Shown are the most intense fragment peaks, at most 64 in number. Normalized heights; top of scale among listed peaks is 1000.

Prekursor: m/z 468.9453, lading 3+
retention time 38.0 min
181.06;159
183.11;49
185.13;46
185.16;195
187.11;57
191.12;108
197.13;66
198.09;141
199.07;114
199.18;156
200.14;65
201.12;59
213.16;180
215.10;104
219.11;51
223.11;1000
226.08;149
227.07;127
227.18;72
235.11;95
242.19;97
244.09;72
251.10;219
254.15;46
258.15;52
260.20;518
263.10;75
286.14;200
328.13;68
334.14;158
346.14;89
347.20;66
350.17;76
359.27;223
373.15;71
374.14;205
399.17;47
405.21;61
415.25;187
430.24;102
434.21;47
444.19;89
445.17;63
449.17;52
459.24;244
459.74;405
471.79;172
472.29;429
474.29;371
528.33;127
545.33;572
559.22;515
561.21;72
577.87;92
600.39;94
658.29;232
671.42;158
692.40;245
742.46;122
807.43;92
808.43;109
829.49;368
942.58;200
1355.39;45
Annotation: 472.29 -> y4, 600.39 -> y5, 671.42 -> y6, 742.46 -> y7, 829.49 -> y8, 415.25 -> y8^2+, 942.58 -> y9, 471.79 -> y9^2+, 528.33 -> y10^2+, 577.87 -> y11^2+, 251.10 -> b2, 350.17 -> b3, 223.11 -> a2
Suggested sequence: SYVLLSAAKPISR [very strong, 99%]
PTMs: none
Molecular formula: C64H109N17O18
Calculated monoisotopic mass: 1403.8136 Da
Matched intensity: 31%
Cleavages seen: 8 of 12
Order not fixed by the main ion series: S1-Y2, P10-R13
Probably mixed in: QDFADVLK (2+, m/z 468.25): 244.09 -> b2, 260.20 -> y2, 359.27 -> y3, 474.29 -> y4, 545.33 -> y5, 692.40 -> y6, 807.43 -> y7

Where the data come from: The sample under study is from Chlorobaculum tepidum TLS. The proteins had been digested by trypsin. Fragmentation: HCD.